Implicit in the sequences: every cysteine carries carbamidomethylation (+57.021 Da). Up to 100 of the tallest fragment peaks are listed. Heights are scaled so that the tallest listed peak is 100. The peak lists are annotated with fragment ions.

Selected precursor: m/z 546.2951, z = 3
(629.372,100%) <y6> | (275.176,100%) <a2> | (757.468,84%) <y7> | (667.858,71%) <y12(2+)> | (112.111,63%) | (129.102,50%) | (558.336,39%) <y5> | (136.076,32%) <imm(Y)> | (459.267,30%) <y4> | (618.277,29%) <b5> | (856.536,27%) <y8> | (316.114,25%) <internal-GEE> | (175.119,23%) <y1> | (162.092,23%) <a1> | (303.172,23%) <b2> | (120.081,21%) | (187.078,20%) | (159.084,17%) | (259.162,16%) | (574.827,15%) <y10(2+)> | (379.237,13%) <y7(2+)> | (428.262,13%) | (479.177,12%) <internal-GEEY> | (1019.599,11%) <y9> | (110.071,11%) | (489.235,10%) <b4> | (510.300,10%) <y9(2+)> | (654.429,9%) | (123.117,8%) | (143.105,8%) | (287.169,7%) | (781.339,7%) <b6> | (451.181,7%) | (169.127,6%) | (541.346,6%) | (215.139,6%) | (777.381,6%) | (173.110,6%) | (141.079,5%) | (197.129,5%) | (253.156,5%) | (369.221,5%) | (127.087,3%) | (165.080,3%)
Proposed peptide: [Delta:H(2)C(2)]-YLGEEYVKAVGNLR
Conf.: 85%
Error: +0.9 ppm
Share of listed intensity explained: 69%
Bond coverage: 9 of 13
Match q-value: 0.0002
Source protein: Serotransferrin (TF, P02787)

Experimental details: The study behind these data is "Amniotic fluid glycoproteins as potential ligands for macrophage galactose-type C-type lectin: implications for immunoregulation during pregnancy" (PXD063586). The sample originates from Homo sapiens. Recorded for this sample: material: amniotic fluid. Enzyme: trypsin. The mass spectrometer was Orbitrap Exploris 480.